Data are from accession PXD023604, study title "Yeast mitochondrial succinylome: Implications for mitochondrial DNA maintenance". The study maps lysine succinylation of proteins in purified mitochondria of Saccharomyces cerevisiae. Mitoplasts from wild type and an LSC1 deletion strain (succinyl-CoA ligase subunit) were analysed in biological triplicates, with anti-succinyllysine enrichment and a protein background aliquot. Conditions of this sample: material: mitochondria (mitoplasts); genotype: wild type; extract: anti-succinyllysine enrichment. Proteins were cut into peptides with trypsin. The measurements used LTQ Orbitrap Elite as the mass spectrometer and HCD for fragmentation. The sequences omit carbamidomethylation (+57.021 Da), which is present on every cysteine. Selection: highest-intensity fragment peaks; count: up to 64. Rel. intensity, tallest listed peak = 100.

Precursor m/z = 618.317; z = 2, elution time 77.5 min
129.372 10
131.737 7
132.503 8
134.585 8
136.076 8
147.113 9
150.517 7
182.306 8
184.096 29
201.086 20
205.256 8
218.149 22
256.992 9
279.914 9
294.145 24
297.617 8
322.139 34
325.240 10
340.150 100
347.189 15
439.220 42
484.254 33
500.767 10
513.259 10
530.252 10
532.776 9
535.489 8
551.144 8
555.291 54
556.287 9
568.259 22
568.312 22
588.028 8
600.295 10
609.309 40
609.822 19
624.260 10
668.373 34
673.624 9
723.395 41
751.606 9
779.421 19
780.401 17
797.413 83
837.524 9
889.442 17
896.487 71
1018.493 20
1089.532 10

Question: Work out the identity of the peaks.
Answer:
  147.113 y1
  201.086 EA internal
  218.149 y2
  322.139 b2-H2O
  340.150 b2
  347.189 y3
  439.220 b3
  484.254 y4
  555.291 y5
  568.259 b4
  609.309 precursor-H2O^2
  668.373 y6
  780.401 y7-NH3
  797.413 y7
  889.442 b7
  896.487 y8
  1018.493 b8
  1089.532 b9

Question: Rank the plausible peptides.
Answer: (pyro)-QK(succ)VELAHEAK - 99%

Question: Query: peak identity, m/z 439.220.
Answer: That's b3 at m/z 439.220, in other words the first 3 residues (QKV), charge 1+.

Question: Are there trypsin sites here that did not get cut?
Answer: No missed cleavages.

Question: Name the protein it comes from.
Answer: ATP synthase subunit 4, mitochondrial (ATP4, P05626), residues 177 to 186.

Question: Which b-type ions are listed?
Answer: b2, b3, b4, b7, b8 and b9.